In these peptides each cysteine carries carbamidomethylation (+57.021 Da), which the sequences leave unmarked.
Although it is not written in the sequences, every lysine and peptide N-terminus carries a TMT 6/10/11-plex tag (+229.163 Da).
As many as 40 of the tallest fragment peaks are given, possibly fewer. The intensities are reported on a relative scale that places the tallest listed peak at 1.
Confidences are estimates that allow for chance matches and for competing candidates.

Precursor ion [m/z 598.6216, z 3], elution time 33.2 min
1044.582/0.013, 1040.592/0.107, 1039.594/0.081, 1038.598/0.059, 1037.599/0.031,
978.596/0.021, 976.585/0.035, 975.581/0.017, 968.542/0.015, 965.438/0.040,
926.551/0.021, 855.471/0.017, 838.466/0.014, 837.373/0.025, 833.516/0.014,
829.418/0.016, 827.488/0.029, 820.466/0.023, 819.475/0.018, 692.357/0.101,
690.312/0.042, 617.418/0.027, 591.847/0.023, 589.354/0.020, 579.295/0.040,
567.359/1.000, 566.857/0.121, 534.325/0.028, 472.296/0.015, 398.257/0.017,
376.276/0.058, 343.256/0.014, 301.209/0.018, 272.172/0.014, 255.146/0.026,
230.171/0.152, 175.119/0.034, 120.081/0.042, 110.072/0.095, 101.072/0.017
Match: DDTEFQHPCFLR, 90%
Precursor mass error: +1.3 ppm; Intensity explained: 23%; Bonds covered: 5 of 11; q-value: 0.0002; Neutral mass: 1792.843 Da; Order not shown by the fragments: D1-E4, P8-L11
Assignments: 101.072 Imm-Q | 110.072 Imm-H | 120.081 Imm-F | 175.119 y1 | 230.171 cleaved tag | 690.312 b4 | 692.357 y5 | 829.418 y6 | 837.373 b5 | 965.438 b6

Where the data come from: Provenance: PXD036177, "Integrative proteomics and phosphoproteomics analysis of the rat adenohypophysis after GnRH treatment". The sample originates from Rattus norvegicus. Experimental condition: material: adenohypophysis; multiplexed conditions: negative control and GnRH (gonadorelin) treated. Enzyme used for proteolysis: trypsin. The instrument in this experiment was Q Exactive HF; ions were fragmented by HCD.